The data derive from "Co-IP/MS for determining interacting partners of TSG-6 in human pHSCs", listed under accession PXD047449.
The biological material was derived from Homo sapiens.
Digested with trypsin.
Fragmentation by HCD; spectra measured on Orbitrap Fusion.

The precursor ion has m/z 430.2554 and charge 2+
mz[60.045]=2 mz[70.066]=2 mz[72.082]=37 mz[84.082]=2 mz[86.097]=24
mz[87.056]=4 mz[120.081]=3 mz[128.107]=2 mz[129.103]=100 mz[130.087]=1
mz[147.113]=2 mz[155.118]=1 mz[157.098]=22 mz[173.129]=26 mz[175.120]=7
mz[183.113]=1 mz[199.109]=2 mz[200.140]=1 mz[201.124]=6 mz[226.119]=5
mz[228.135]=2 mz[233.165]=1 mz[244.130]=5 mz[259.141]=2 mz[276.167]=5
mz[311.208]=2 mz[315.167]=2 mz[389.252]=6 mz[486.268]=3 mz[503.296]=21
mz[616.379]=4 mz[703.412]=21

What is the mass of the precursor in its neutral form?
858.496 Da. Working: subtract the proton mass 1.00728 from the m/z, then multiply by 2.

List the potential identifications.
GVSLNLTR, 0.99

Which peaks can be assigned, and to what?
immonium S (60.045) | immonium V (72.082) | immonium L/I (86.097) | immonium N (87.056) | a2 (129.103) | b2 (157.098) | internal SL-CO (173.129) | y1 (175.120) | internal SL-H2O (183.113) | internal LN-CO (200.140) | internal SL (201.124) | b3-H2O (226.119) | internal LN (228.135) | b3 (244.130) | y2-NH3 (259.141) | y2 (276.167) | internal SLN (315.167) | y3 (389.252) | y4-NH3 (486.268) | y4 (503.296) | y5 (616.379) | y6 (703.412)

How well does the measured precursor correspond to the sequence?
A theoretical m/z of 430.2534 puts the error at +4.6 ppm.

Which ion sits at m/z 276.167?
The peak at m/z 276.167 is assigned to y2, which represents the last 2 residues (TR), charge 1+.